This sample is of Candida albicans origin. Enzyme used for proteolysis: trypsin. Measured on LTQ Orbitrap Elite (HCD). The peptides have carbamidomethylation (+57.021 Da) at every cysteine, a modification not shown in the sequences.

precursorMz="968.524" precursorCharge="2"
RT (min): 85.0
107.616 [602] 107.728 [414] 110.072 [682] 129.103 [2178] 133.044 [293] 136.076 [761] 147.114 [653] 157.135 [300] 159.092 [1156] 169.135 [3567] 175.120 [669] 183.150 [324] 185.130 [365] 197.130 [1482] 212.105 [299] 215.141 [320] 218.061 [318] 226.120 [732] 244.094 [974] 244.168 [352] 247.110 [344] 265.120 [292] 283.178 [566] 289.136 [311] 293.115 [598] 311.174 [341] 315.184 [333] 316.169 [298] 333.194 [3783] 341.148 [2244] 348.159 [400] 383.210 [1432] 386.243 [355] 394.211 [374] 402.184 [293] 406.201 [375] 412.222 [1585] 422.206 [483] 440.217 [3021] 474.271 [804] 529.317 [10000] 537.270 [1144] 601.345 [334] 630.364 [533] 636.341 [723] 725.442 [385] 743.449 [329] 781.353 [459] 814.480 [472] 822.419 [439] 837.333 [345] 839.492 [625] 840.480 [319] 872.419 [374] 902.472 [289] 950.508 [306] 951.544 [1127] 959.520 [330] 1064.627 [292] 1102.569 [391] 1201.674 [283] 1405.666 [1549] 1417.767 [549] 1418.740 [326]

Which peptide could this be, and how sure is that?
EYIISEHLHAIGVPTTR (confidence 0.99)

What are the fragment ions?
imm H at 110.07; imm Y at 136.08; y1 at 175.12; a2 at 265.12; b2 at 293.12; b3 at 406.20; y4 at 474.27; y11(2+) at 601.35; y6 at 630.36; y7-18 at 725.44; y7 at 743.45; y8 at 814.48; b7 at 872.42; y9 at 951.54; p-18(2+) at 959.52; y10 at 1064.63; y11 at 1201.67; y13 at 1417.77